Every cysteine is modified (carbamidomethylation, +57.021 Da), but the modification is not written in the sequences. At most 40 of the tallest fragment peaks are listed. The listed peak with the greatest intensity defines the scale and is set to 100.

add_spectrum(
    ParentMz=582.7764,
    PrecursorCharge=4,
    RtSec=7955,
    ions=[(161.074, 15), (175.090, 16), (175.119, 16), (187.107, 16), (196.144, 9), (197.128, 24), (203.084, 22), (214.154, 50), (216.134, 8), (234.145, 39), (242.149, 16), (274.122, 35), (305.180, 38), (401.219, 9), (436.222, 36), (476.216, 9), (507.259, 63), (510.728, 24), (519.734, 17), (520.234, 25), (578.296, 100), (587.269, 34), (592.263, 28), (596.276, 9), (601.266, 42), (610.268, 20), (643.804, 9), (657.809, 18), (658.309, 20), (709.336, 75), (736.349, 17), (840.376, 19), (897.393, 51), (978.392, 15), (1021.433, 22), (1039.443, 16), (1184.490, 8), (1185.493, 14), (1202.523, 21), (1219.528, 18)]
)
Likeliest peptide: QIGFAEHEGSYLVGMMAAMASK (prob. 0.90)
Modifications: none
Molecular formula: C101H158N26O31S3
Calculated monoisotopic mass: 2327.0748 Da
Share of listed intensity explained: 72%
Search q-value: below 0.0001
Species: Ruegeria pomeroyi
Order not fixed by the main ion series: Q1-I2, G3-Y11, L12-V13, S21-K22
Fragment assignments: 234.15 -> y2 | 305.18 -> y3 | 436.22 -> y4 | 507.26 -> y5 | 578.30 -> y6 | 709.34 -> y7 | 840.38 -> y8 | 897.39 -> y9 | 242.15 -> b2 | 1219.53 -> b11 | 610.27 -> b11++ | 216.13 -> y2-H2O | 476.22 -> b9-H2O++ | 1039.44 -> b10-NH3 | 519.73 -> b10-H2O++ | 601.27 -> b11-H2O++ | 657.81 -> b12-H2O++ | 736.35 -> b14-NH3++ | 214.15 -> a2 | 175.09 -> internal-MA-CO | 203.08 -> internal-MA | 274.12 -> internal-MAA | 401.22 -> internal-LVGM | 658.31 -> b12-H2O++ isotope

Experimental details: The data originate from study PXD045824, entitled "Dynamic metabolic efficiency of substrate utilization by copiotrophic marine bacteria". Species listed for the study: Alteromonas macleodii and Ruegeria pomeroyi DSS-3. Experimental condition: strain: DSS-3; material: cells; medium: acetate. Proteins were digested with trypsin. MS/MS acquired on Orbitrap Fusion.